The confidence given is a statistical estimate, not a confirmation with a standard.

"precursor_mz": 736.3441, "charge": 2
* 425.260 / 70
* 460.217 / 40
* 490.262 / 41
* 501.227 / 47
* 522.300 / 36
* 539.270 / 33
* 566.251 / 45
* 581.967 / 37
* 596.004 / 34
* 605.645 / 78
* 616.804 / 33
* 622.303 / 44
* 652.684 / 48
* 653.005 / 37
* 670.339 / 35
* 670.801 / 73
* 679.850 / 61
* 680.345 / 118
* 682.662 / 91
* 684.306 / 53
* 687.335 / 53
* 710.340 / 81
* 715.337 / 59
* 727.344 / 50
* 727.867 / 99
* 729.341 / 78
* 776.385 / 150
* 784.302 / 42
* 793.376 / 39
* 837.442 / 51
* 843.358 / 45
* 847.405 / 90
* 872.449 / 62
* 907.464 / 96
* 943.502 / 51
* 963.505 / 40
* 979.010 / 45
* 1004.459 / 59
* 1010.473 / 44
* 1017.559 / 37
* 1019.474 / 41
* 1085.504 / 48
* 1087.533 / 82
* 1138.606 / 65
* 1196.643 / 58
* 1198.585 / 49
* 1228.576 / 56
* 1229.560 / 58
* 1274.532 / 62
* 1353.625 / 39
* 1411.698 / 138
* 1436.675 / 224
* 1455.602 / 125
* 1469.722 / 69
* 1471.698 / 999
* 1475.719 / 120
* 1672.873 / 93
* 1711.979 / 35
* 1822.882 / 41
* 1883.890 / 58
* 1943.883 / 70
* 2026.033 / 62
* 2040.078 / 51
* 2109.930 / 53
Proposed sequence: SGVAFYHLGDYDK
Confidence: probable
Elemental formula: C68H94N16O21
Calculated mass: 1470.6779 Da
Precursor mass error: -2.9 ppm
Cleavages seen: 4 of 12
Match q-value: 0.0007
Taxon: Homo sapiens
Fragment assignments: y6 = 710.340, y7 = 847.405, y8 = 1010.473, y10 = 1228.576, y12-NH3++ = 684.306, precursor-H2O++ = 727.344

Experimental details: The sample derives from Homo sapiens. Sample conditions: material: esophageal biopsy. The protein sample was treated with trypsin for digestion. Recorded on timsTOF Pro 2.